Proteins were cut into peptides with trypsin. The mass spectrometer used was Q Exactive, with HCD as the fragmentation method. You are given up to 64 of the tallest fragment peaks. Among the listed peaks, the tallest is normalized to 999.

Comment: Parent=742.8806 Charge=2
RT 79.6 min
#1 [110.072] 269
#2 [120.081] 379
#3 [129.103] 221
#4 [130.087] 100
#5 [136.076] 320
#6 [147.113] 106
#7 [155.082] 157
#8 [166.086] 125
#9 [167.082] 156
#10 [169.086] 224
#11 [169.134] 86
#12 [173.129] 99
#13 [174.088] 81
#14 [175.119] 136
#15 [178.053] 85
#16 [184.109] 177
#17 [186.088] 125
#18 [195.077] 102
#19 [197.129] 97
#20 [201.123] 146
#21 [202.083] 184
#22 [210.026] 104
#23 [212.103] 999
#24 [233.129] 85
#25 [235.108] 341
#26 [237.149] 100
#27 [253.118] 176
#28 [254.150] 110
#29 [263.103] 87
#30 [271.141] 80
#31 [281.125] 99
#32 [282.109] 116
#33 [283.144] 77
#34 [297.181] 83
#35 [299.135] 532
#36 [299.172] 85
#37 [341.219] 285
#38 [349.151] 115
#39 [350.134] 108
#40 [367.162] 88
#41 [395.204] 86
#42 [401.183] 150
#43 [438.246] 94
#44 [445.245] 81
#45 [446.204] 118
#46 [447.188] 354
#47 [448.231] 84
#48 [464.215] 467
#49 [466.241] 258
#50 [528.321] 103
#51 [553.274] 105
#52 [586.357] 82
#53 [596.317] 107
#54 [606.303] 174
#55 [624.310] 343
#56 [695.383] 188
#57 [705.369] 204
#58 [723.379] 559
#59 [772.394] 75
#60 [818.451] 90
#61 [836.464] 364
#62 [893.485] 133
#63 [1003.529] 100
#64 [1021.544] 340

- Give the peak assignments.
  y1 (166.086), y2 (253.118), y3 (367.162), y4 (464.215), b5 (466.241), b6 (553.274), b7 (624.310), b8 (723.379), b9 (836.464), b10 (893.485), b11 (1021.544), y2-H2O (235.108), y3-H2O (349.151), y3-NH3 (350.134), y4-H2O (446.204), y4-NH3 (447.188), b5-H2O (448.231), b7-H2O (606.303), b8-H2O (705.369), b9-H2O (818.451), b11-H2O (1003.529), a5 (438.246), a7 (596.317), a8 (695.383), internal NS-CO (174.088), internal PN-CO (184.109), internal GQ (186.088), internal NS (202.083), internal PN (212.103), internal PNS-H2O (281.125), internal PNS (299.135), internal LGQ (299.172), internal AVLG (341.219), internal GLHS (395.204), immonium H (110.072), immonium F (120.081)

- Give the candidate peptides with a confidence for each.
  GTGLHSAVLGQPNSF
How sure: secure, 99%

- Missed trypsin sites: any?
  It has none.